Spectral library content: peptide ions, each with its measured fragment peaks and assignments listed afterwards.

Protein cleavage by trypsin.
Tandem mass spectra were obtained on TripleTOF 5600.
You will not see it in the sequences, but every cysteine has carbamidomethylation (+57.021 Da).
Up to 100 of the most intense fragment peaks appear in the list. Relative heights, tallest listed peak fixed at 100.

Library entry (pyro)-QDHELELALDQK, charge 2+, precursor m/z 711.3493
  120.09	2
  126.06	2
  129.07	4
  129.10	5 y1-H2O
  130.09	2 y1-NH3
  136.08	2
  151.05	2
  168.06	2
  235.10	3
  240.14	2
  257.16	5 y2-H2O
  258.15	5 y2-NH3
  267.10	2
  275.17	8 y2
  287.09	2
  336.14	5 a3
  364.12	12 b3
  365.12	3
  372.18	2 y3-H2O
  383.17	2
  432.17	3
  439.20	2
  465.17	6 a4
  493.17	17 b4
  574.32	5 y5
  598.32	2 y10^2+
  606.26	9 b5
  617.23	4
  629.29	2 b11-H2O^2+
  635.23	3
  687.42	5
  693.29	6
  707.29	5
  735.29	18 b6
  816.44	5 y7
  835.38	2
  848.38	11 b7
  849.41	2
  919.43	5 b8
  929.53	5 y8
  1013.53	2
  1023.36	2
  1050.48	2
  1050.54	2
  1056.53	2
  1057.46	2
  1109.53	2
  1110.48	2
  1142.61	2
  1147.51	4 b10
  1147.57	2
  1160.55	2
  1403.67	9
  1421.69	100 precursor
  1851.78	2
P(correct): 99%

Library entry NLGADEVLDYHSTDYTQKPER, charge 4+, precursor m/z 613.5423
  110.07	11 immonium H
  129.06	5
  138.05	5
  155.12	4
  183.11	9
  200.14	22 a2
  210.04	5
  211.11	6 b2-NH3
  225.10	5
  228.13	11 b2
  238.99	5
  245.08	8
  250.10	8
  252.08	13
  252.95	6
  254.06	10
  257.00	14
  258.01	12
  266.09	14
  268.09	8
  268.12	4
  270.11	7
  271.10	5
  273.14	4
  276.95	6
  283.07	5
  284.11	6
  294.09	9
  299.01	15
  301.13	6
  311.10	5
  312.10	30
  328.14	7
  330.11	10
  350.06	5
  354.12	5
  354.98	4
  356.18	4
  372.12	9
  373.13	11
  377.13	7
  391.11	4
  395.15	7
  396.99	4
  401.21	8 y3
  414.13	12
  437.16	8
  450.11	5
  455.16	10
  479.16	13
  496.21	5
  497.17	25
  515.18	100
  529.31	7 y4
  595.15	7
  604.23	4
  657.37	7 y5
  701.24	3
  742.67	5
  758.42	4 y6
  763.35	4
  783.04	4
  921.49	11 y7
  922.51	4
  926.46	5 y15^2+
  952.57	2
  981.99	2
  990.97	2 y16^2+
  1036.50	5 y8
  1048.49	5 y17^2+
  1080.60	1
  1117.50	3
  1137.55	8 y9
  1175.49	1
  1189.60	1
  1206.54	3
  1224.58	21 y10
  1225.54	4
  1225.61	6
  1361.63	5
  1361.65	2 y11
  1362.72	1
  1519.67	1
  1524.68	1 y12
  1524.75	1
  1639.74	7 y13
  1752.81	9 y14
  1852.87	5
  2096.96	3
  2224.02	15 y19
P(correct): 99%